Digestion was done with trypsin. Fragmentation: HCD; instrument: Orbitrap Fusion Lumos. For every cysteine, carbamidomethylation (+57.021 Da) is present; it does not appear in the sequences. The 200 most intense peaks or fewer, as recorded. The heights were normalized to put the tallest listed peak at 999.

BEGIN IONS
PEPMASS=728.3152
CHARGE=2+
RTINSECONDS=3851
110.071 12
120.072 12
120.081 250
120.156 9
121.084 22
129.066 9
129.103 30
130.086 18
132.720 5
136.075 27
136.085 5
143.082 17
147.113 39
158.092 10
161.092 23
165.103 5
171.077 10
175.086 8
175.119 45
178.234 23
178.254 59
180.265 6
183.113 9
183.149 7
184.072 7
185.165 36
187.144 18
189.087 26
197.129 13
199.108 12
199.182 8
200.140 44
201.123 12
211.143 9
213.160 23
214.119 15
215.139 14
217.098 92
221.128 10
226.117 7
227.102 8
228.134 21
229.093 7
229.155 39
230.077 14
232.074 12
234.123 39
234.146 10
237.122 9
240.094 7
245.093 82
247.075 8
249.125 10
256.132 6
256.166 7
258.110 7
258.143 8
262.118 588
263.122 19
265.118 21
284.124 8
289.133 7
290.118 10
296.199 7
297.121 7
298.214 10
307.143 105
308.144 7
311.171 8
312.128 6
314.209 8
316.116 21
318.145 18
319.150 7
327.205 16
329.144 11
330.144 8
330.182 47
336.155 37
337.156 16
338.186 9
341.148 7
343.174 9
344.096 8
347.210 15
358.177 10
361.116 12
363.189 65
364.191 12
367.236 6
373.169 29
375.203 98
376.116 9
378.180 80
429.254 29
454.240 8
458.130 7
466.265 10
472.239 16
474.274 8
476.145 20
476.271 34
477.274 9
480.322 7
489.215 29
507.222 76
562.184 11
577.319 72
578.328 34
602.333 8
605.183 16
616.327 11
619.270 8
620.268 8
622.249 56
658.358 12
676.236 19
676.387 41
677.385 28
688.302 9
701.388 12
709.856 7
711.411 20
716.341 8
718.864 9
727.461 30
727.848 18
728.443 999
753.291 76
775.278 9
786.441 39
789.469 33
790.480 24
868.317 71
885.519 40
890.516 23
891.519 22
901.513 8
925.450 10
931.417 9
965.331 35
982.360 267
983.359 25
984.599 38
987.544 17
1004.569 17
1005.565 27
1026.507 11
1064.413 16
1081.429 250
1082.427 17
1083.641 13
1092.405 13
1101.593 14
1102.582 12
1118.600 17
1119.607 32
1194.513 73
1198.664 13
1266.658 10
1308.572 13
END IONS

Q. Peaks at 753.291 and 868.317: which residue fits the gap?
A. The step is 115.026; aspartate (D) has residue mass 115.027 and matches it.

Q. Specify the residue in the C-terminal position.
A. The residue is lysine (K).

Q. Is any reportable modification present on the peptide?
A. No modifications to list.

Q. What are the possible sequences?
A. FNIVNDMDEACK - almost certain

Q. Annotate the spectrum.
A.
147.113	y1
307.143	y2
378.180	y3
507.222	y4
622.249	y5
753.291	y6
868.317	y7
982.360	y8
1081.429	y9
1194.513	y10
262.118	b2
375.203	b3
474.274	b4
129.103	y1-H2O
130.086	y1-NH3
289.133	y2-H2O
290.118	y2-NH3
489.215	y4-H2O
965.331	y8-NH3
245.093	b2-NH3
358.177	b3-NH3
234.123	a2
347.210	a3
185.165	IV-CO internal
200.140	NI-CO internal
213.160	IV internal
214.119	VN internal
228.134	NI internal
230.077	ND internal
232.074	AC internal
247.075	DM internal
316.116	DEA internal
327.205	NIV internal
329.144	VND internal
361.116	NDM internal
376.116	MDE internal
476.145	NDMD internal
120.081	imm(F)
121.084	imm(F) isotope
263.122	b2 isotope
308.144	y2 isotope
983.359	y8 isotope
1082.427	y9 isotope
Another precursor seems to contribute: STFNNTLVTITDK, charge 2, m/z 727.38; its peaks: b2 189.087, b3 336.155, y3 363.189, y4 476.271, y5 577.319, y6 676.387, y7 789.469, y8 890.516, y9 1004.569, y10 1118.600